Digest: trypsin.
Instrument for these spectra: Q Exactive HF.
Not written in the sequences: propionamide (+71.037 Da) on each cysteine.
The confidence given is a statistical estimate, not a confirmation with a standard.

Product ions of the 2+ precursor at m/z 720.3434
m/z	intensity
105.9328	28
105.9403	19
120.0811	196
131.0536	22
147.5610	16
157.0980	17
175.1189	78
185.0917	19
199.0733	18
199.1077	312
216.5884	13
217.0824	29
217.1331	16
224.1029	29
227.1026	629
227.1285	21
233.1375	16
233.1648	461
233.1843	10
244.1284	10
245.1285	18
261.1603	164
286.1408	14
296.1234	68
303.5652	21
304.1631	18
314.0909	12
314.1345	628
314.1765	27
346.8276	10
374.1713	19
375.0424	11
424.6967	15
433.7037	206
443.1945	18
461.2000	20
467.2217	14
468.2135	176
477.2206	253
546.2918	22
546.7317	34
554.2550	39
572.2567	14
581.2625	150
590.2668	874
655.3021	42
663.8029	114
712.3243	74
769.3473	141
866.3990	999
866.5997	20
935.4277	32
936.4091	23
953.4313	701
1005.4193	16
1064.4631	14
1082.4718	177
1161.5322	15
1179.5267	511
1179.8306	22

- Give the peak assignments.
  y1 175.1189 | y2 304.1631 | y3 467.2217 | y4 554.2550 | y5 655.3021 | y6 712.3243 | y7 769.3473 | y8 866.3990 | y8²⁺ 433.7037 | y9 953.4313 | y9²⁺ 477.2206 | y10 1082.4718 | y11 1179.5267 | y11²⁺ 590.2668 | y12²⁺ 663.8029 | b2 261.1603 | y8-H2O²⁺ 424.6967 | y9-H2O 935.4277 | y9-NH3 936.4091 | y9-H2O²⁺ 468.2135 | y10-H2O 1064.4631 | y11-H2O²⁺ 581.2625 | a2 233.1648 | internal SP-CO 157.0980 | internal SP 185.0917 | internal ES-H2O 199.0733 | internal PE-CO 199.1077 | internal ES 217.0824 | internal FP-CO 217.1331 | internal PE 227.1026 | internal FP 245.1285 | internal PES-H2O 296.1234 | internal PES 314.1345 | internal FPE 374.1713 | internal FPES 461.2000 | imm. F 120.0811

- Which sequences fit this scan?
  IFPESPGGTSYER [secure]

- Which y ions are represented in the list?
  y1, y2, y3, y4, y5, y6, y7, y8, y9, y10, y11 and y12.

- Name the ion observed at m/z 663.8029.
  The peak at m/z 663.8029 comes from y12²⁺, that is, the last 12 residues (FPESPGGTSYER), charge 2+.